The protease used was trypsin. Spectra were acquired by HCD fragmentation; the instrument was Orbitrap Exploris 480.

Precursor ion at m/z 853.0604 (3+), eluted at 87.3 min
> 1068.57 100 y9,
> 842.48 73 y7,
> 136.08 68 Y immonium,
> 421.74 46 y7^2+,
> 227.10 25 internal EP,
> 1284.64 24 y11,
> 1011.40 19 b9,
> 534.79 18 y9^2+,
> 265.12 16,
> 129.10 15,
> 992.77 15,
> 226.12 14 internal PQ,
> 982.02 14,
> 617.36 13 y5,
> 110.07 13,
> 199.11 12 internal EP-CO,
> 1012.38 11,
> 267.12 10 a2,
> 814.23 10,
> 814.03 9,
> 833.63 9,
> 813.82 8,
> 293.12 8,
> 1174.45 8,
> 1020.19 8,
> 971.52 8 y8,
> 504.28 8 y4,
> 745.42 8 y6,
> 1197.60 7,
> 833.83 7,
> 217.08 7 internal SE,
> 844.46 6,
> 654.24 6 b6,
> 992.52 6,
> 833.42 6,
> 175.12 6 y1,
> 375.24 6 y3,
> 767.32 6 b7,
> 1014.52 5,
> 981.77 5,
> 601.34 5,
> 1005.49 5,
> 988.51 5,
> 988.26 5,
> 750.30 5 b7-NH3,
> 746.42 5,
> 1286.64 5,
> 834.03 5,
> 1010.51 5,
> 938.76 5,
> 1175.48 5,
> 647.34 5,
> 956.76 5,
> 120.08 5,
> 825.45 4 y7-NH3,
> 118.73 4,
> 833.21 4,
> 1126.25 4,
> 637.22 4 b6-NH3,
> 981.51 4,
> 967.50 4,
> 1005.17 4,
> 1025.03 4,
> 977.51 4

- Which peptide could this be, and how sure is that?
  MYGGNMLEDYVSEPEPQLETVR
ID confidence: confident, 99%

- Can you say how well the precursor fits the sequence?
  From the calculated m/z, 853.0577, an error of +3.2 ppm follows.

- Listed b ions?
  b6, b7 and b9.

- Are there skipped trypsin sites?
  No missed sites.